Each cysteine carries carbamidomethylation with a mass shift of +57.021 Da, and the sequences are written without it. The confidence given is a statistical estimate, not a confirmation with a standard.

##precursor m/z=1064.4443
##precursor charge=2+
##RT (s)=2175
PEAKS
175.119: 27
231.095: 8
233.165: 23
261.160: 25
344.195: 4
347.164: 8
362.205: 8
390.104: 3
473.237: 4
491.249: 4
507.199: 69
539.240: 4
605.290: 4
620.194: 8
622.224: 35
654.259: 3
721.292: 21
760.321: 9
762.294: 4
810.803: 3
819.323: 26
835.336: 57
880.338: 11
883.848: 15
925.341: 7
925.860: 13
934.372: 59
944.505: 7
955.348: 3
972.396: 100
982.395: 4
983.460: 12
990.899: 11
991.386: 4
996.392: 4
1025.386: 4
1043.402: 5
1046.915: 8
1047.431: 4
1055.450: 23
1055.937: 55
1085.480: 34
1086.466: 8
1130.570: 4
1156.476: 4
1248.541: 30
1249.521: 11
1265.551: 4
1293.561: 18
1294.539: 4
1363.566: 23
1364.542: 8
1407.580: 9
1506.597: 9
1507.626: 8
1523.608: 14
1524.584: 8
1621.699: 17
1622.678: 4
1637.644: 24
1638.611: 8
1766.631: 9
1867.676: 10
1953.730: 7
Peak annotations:
175.119 y1
231.095 internal TE
233.165 a2
261.160 b2
344.195 b3-H2O
347.164 y3
362.205 b3
473.237 b4-H2O
491.249 b4
507.199 y4
605.290 b5
622.224 y5
721.292 y6
762.294 y12++
810.803 y13-NH3++
819.323 y13++
835.336 y7
880.338 b7
883.848 y14++
925.860 y15-NH3++
934.372 y15++
972.396 y8
982.395 y16-NH3++
990.899 y16++
1025.386 b8-H2O
1043.402 b8
1055.450 precursor-H2O++
1055.937 precursor-NH3++
1085.480 y9
1156.476 b9
1248.541 y10
1293.561 b10
1363.566 y11
1407.580 b11
1506.597 y12-NH3
1523.608 y12
1621.699 b13
1637.644 y13
Putative peptide: FLTENCDYIHNVDCGDR
How sure: 0.99
Could also be: -
Modifications: only the fixed ones
Elemental formula: C88H130N26O32S2
Monoisotopic mass: 2126.8786 Da
Mass error: -2.1 ppm
Share of listed intensity explained: 83%
Bonds covered: 15 of 16
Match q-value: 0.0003
Residues whose order the peaks leave open: G15-D16

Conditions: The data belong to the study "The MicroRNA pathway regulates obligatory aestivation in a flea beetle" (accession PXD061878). Species: Psylliodes chrysocephalus. Proteins were subjected to digestion with trypsin. Fragmentation: HCD; instrument: Q Exactive.